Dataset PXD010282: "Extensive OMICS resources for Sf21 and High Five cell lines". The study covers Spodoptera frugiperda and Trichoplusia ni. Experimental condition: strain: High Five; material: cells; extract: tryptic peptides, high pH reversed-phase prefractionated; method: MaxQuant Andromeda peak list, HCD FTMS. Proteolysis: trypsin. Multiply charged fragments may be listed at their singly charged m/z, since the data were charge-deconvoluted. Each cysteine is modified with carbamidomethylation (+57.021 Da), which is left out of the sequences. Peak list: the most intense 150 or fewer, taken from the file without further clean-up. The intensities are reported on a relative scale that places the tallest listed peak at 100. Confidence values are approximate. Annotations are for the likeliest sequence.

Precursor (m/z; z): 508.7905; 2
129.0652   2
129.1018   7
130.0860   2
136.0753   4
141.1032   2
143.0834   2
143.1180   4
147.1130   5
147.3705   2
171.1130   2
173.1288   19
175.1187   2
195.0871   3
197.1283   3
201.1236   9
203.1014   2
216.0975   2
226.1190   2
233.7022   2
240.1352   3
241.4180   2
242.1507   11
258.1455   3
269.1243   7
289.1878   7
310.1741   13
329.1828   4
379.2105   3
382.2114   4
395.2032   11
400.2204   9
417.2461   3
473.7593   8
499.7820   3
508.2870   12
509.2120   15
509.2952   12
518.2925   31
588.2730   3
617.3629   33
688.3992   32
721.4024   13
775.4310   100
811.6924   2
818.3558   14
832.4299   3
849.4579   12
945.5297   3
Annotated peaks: 147.1130 [y(1) +K]; 289.1878 [y(3) +AA]; 417.2461 [y(4) +Q]; 518.2925 [y(5) +T]; 617.3629 [y(6) +V]; 688.3992 [y(7) +A]; 775.4310 [y(8) +S]; 945.5297 [y(10) +GL]; 129.0652 [b(2) +AG]; 242.1507 [b(3) +L]; 329.1828 [b(4) +S]; 400.2204 [b(5) +A]; 129.1018 [y(1)-H2O]; 130.0860 [y(1)-NH3]; 201.1236 [y(2)-NH3]; 379.2105 [y(8)-H2O^2]; 382.2114 [b(5)-H2O]; 499.7820 [parent-H2O^2]; 143.0834 [internal AA]; 143.1180 [internal GL-CO]; 171.1130 [internal GL]; 240.1352 [internal GLS-H2O]; 258.1455 [internal GLS]
Best candidate: AGLSAVTQAAK
Match confidence: high, 99%
Theoretical neutral mass: 1015.5662 Da; Share of listed intensity explained: 62%; Cleavages seen: 9 of 10; Protein: Translation initiation factor eIF2B subunit beta (LOC113492244, A0A7E5VAX0); Protein positions: 250-260; Organism: Trichoplusia ni; Observed mass: 1015.566 Da